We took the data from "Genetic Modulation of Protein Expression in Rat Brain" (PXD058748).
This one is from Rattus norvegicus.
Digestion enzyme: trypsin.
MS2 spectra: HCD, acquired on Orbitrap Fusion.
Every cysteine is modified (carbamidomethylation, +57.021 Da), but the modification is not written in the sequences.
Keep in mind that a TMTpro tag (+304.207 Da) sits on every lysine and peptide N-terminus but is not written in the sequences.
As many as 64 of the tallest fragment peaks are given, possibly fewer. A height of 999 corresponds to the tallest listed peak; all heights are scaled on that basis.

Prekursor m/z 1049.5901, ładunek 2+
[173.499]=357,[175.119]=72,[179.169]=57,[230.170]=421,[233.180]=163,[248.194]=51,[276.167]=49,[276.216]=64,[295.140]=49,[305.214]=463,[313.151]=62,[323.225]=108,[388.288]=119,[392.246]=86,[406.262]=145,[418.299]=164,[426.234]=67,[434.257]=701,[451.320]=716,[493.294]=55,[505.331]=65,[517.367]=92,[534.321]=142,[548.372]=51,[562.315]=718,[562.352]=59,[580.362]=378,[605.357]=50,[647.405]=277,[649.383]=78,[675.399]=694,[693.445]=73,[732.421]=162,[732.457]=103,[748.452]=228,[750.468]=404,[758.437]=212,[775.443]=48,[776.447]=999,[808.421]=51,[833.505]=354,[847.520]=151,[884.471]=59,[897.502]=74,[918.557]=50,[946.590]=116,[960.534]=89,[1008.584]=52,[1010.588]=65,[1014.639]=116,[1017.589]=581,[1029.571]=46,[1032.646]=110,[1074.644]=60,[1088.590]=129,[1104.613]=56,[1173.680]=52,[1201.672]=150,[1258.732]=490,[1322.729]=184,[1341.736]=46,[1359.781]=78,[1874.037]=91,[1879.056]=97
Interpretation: EQLTPSQLM(ox)GLEK
Reliability: 99%
Calculated mass: 2097.1637 Da
Error: +0.9 ppm
Matched intensity: 74%
Bond coverage: 11 of 12
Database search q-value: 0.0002
Taxon: Rattus norvegicus
Measured neutral mass: 2097.166 Da
Order not fixed by the main ion series: P5-S6
Fragment matches:
295.14 internal PSQ-H2O
305.21 tag ion
313.15 internal PSQ
406.26 a1
426.23 internal PSQL
434.26 b1
451.32 y1
534.32 a2
562.32 b2
562.35 y2-H2O
580.36 y2
647.41 a3
675.40 b3
693.45 y3
732.46 y4-H2O
748.45 a4
750.47 y4
758.44 b4-H2O
776.45 b4
833.51 y5-CH4SO
897.50 y5
946.59 y6-CH4SO
960.53 b6
1010.59 y6
1017.59 precursor-CH4SO++
1074.64 y7-CH4SO
1088.59 b7
1173.68 a8
1201.67 b8
1258.73 y9-CH4SO
1322.73 y9
1341.74 b10-CH4SO
1359.78 y10-CH4SO